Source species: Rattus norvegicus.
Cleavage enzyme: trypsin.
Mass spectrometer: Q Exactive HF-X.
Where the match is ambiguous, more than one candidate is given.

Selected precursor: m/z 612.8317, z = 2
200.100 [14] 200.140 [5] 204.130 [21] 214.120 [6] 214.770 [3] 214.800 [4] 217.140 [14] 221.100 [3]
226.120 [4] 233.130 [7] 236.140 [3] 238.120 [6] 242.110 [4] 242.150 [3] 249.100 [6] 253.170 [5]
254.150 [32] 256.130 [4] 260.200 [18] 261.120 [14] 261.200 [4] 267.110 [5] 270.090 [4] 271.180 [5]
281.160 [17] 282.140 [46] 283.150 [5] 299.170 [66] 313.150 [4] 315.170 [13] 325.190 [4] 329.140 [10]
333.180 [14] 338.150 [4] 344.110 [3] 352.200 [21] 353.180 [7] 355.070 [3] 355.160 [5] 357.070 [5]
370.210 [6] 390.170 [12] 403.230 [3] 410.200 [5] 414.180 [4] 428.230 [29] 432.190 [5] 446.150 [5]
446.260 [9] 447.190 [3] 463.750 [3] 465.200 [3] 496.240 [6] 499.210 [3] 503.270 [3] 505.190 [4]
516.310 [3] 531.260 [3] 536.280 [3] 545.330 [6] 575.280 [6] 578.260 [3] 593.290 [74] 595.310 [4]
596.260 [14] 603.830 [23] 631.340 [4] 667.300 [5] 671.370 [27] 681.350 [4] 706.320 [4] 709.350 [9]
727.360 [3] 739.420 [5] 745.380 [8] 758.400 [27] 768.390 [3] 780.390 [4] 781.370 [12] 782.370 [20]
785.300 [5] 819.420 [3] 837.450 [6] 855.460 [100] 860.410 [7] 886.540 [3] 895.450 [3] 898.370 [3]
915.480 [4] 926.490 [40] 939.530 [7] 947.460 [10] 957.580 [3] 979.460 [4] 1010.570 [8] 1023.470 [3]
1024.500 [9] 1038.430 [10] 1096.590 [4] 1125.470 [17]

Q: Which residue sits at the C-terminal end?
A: Lysine [K].

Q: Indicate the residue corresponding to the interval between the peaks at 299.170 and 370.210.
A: Gap 71.040: alanine (A), residue mass 71.037.

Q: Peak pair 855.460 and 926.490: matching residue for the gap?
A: Delta = 71.030; match: alanine (A) (residue mass 71.037).

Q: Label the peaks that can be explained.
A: 226.120 -> int. GPA; 238.120 -> int. APS-H2O; 242.150 -> int. GIA; 256.130 -> int. APS; 260.200 -> y2; 271.180 -> a3; 281.160 -> b3-H2O; 282.140 -> b3-NH3; 299.170 -> b3; 313.150 -> int. APSG; 352.200 -> b4-H2O; 353.180 -> b4-NH3; 355.160 -> int. PAGE; 370.210 -> b4; 410.200 -> int. PSGPA; 428.230 -> y9 2+; 446.260 -> y4; 463.750 -> y10 2+; 536.280 -> b6-H2O; 603.830 -> p-H2O 2+; 671.370 -> y7; 758.400 -> y8; 837.450 -> y9-H2O; 855.460 -> y9; 926.490 -> y10; 947.460 -> b11-H2O; 1096.590 -> y12

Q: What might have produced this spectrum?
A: QGIAPSGPAGELK (firm, 99%)

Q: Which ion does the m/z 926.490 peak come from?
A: m/z 926.490 is identified as y10, representing the last 10 residues (APSGPAGELK), charge 1+.

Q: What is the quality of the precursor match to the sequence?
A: Calculated m/z 612.8328 implies an error of -1.8 ppm.